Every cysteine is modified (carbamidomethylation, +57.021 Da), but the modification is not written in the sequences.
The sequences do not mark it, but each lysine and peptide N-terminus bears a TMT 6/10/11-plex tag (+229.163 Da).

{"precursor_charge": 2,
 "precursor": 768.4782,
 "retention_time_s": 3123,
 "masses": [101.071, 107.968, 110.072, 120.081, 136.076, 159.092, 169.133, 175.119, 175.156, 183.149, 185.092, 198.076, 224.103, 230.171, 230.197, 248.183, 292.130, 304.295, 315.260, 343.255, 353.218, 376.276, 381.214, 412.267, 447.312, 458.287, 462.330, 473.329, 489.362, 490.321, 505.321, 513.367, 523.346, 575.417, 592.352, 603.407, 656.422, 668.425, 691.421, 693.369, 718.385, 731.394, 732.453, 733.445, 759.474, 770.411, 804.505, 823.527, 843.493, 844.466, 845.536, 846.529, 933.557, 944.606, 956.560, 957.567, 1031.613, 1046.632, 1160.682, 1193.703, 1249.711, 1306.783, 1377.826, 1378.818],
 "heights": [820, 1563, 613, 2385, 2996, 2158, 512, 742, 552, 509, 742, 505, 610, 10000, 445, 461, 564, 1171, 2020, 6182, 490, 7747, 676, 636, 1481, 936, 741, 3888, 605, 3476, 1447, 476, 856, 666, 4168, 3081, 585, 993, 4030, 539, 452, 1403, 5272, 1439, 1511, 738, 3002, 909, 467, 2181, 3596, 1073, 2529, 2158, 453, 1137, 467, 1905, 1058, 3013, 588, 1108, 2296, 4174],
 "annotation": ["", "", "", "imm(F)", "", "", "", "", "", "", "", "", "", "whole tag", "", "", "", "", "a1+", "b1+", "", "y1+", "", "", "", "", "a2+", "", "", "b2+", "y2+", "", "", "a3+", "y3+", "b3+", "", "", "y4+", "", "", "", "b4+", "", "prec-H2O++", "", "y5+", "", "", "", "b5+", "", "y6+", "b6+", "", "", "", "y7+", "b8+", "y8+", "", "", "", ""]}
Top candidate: LFLEIVSEK (secure)
Molecular formula: C67[13C]8H124N12[15N]2O19
Precursor error: +2.7 ppm
Bonds covered: 8 of 8
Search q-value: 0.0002
Protein: Monoacylglycerol lipase ABHD6 (Abhd6, Q5XI64)
Location: 246-254
Organism: Rattus norvegicus
Measured neutral mass: 1534.942 Da

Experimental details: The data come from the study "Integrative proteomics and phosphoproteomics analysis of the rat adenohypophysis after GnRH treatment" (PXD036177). Species: Rattus norvegicus. Conditions of this sample: material: adenohypophysis; multiplexed conditions: negative control and GnRH (gonadorelin) treated. Proteolysis was carried out with trypsin. The mass spectrometer used was Q Exactive HF, with HCD as the fragmentation method.